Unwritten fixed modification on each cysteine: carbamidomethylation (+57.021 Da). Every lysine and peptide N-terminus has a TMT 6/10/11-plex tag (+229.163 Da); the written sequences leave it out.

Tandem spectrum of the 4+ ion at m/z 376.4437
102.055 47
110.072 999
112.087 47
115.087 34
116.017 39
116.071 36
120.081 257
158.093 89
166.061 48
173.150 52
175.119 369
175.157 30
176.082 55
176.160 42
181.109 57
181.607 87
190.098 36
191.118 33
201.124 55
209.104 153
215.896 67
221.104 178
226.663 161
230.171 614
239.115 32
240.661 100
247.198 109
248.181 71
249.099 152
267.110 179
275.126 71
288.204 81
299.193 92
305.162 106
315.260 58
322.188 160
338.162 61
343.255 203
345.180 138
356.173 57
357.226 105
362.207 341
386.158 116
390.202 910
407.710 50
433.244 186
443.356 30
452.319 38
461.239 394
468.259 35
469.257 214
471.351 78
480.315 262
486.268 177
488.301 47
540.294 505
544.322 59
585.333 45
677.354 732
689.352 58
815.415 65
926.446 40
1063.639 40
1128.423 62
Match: CAVEHHAFFR
Confidence: 99%
PTMs: only the fixed ones; Chemical formula: C65[13C]4H100N19[15N]O16S; Theoretical neutral mass: 1501.7451 Da; Mass error: +0.4 ppm; Intensity explained: 69%; Residues whose order the peaks leave open: V3-E4
Peak annotations:
102.055 47 immonium E
110.072 999 immonium H
112.087 47 immonium R-NH3
115.087 34 n/a
116.017 39 n/a
116.071 36 n/a
120.081 257 immonium F
158.093 89 y1-NH3
166.061 48 n/a
173.150 52 n/a
175.119 369 y1
175.157 30 n/a
176.082 55 n/a
176.160 42 n/a
181.109 57 HA-CO internal
181.607 87 n/a
190.098 36 n/a
191.118 33 n/a
201.124 55 n/a
209.104 153 HA internal
215.896 67 n/a
221.104 178 n/a
226.663 161 n/a
230.171 614 intact tag
239.115 32 EH-CO internal
240.661 100 n/a
247.198 109 n/a
248.181 71 n/a
249.099 152 EH-H2O internal
267.110 179 EH internal
275.126 71 HH internal
288.204 81 n/a
299.193 92 n/a
305.162 106 y2-NH3
315.260 58 n/a
322.188 160 y2
338.162 61 n/a
343.255 203 n/a
345.180 138 n/a
356.173 57 HAF internal
357.226 105 n/a
362.207 341 a1
386.158 116 n/a
390.202 910 b1
407.710 50 y6++
433.244 186 a2
443.356 30 n/a
452.319 38 n/a
461.239 394 b2
468.259 35 n/a
469.257 214 y3
471.351 78 n/a
480.315 262 n/a
486.268 177 n/a
488.301 47 n/a
540.294 505 y4
544.322 59 n/a
585.333 45 n/a
677.354 732 y5
689.352 58 b4
815.415 65 n/a
926.446 40 n/a
1063.639 40 n/a
1128.423 62 n/a

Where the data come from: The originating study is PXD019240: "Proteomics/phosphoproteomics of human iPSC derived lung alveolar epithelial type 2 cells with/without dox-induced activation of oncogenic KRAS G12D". This one is from Homo sapiens. The sample: strain: iPSC line with NKX2-1 GFP and SFTPC tdTomato reporters; material: iPSC-derived alveolar epithelial type 2 cells; genotype: doxycycline-inducible KRAS G12D in AAVS1; extract: whole proteome; tmt mix: doxycycline vs vehicle. Proteolysis: trypsin. For these measurements the instrument was Q Exactive HF-X. Note that fragments of known charge are reported as if singly charged.